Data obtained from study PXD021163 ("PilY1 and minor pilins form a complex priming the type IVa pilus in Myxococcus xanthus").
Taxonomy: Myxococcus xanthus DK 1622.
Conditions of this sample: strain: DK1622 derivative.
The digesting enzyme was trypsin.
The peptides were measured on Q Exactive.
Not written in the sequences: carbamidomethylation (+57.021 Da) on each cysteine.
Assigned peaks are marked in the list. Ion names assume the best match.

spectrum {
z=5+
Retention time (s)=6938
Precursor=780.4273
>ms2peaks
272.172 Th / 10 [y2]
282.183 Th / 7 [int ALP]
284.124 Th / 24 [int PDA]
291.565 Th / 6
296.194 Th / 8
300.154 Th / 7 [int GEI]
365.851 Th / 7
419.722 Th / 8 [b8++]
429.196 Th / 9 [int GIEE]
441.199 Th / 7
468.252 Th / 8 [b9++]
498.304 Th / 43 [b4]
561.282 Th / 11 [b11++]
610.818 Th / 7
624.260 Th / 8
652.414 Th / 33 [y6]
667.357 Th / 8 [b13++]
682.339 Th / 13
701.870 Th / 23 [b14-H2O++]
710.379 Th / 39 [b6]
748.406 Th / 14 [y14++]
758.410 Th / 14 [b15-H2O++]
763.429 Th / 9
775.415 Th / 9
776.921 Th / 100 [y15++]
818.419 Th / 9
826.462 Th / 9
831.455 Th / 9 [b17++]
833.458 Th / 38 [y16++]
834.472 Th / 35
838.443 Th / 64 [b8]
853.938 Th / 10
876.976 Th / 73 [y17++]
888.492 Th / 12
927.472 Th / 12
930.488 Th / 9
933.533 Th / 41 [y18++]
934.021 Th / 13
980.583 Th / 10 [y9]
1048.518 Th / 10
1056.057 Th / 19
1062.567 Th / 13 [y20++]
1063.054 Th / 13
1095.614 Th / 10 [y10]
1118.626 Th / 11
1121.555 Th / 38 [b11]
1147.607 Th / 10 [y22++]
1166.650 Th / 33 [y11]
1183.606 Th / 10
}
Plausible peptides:
- RVEIPDAGPGEIVSIAGIEEISIGDTIADAEKPVALPR	90%
Formula: C171H285N45O58; Mass error: +6.8 ppm; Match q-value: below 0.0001; Neutral mass: 3897.100 Da